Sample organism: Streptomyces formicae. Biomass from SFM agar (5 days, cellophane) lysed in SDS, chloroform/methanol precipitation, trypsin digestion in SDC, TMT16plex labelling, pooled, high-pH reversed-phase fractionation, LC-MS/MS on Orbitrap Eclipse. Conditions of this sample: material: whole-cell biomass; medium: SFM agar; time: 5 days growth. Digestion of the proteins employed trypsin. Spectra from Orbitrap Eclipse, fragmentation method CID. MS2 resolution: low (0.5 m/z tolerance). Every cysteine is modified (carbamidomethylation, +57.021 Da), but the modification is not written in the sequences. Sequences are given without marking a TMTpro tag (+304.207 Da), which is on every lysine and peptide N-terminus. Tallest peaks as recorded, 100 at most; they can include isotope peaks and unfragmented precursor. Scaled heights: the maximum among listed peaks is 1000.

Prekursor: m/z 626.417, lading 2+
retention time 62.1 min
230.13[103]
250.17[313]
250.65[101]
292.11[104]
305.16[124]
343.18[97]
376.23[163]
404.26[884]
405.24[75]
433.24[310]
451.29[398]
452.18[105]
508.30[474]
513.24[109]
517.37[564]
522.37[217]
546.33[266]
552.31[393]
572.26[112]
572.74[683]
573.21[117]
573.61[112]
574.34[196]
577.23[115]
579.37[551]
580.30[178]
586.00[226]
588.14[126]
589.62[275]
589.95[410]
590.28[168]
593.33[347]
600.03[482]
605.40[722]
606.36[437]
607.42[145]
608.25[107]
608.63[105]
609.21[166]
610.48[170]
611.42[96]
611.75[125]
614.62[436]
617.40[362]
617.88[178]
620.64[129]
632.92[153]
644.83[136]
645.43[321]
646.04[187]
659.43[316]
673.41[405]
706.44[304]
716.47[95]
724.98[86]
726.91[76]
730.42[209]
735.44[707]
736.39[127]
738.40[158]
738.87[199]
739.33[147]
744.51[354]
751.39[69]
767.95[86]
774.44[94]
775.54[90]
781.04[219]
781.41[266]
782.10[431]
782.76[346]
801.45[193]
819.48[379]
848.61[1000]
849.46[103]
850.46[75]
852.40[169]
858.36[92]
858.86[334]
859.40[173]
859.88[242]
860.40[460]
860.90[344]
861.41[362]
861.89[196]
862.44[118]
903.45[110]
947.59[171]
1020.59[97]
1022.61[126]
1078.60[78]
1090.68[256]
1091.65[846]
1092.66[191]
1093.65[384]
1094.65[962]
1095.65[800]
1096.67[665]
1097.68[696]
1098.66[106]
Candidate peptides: {"VIGVAGK": 0.98}
Modified residues: only the fixed ones
Formula: C45[13C]14H104N10[15N]4O14
Theoretical neutral mass: 1250.8208 Da
Backbone bonds with an ion: 6 of 6
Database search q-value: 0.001
Source protein: Putative short chain oxidoreductase (KY5_1079c, A0A291Q3M2)
Protein positions: 62-68
Protein's organism: Streptomyces formicae
Observed mass: 1250.819 Da
Order not shown by the fragments: none
Peaks accounted for: 376.23 a1, 404.26 b1, 405.24 b1 iso1, 433.24 y1-H2O, 451.29 y1, 452.18 y1 iso1, 508.30 y2, 517.37 b2, 546.33 a3, 574.34 b3, 579.37 y3, 580.30 y3 iso1, 617.40 p-H2O^2, 673.41 b4, 735.44 y5, 736.39 y5 iso1, 744.51 b5, 801.45 b6, 848.61 y6, 849.46 y6 iso1